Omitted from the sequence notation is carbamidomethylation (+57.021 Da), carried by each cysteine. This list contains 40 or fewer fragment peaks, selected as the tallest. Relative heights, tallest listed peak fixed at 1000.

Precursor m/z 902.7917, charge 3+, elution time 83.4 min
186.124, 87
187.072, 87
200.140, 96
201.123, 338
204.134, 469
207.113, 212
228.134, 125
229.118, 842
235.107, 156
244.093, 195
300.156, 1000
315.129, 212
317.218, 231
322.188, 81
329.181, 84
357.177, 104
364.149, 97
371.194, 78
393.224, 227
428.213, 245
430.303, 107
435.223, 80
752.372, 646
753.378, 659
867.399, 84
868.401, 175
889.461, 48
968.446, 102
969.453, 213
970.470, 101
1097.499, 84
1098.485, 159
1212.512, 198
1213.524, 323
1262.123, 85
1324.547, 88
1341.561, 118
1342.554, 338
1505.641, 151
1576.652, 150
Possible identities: {"AIDAGINIIDTADRYSQGGSEELIGK": "45%", "ALDAGINIIDTADRYSQGGSEELIGK": "45%"}
Mass alone cannot separate the I and L versions.
Observed mass: 2705.353 Da
Peaks accounted for (top candidate): 300.156 b3, 204.134 y2, 428.213 b5, 317.218 y3, 244.093 internal-DAG, 430.303 y4, 357.177 internal-IDAG, 186.124 y2-H2O, 371.194 b4, 889.461 y9
Another precursor seems to contribute: VEAYEDETDPFDAFR (2+, m/z 902.39): 229.118 b2, 322.188 y2, 393.224 y3, 752.372 y6, 867.399 y7, 968.446 y8, 1212.512 y10, 1341.561 y11

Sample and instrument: The sample was prepared from Microbacterium sp. The sample: strain: HG3. Protease used: trypsin. Source instrument: Q Exactive HF.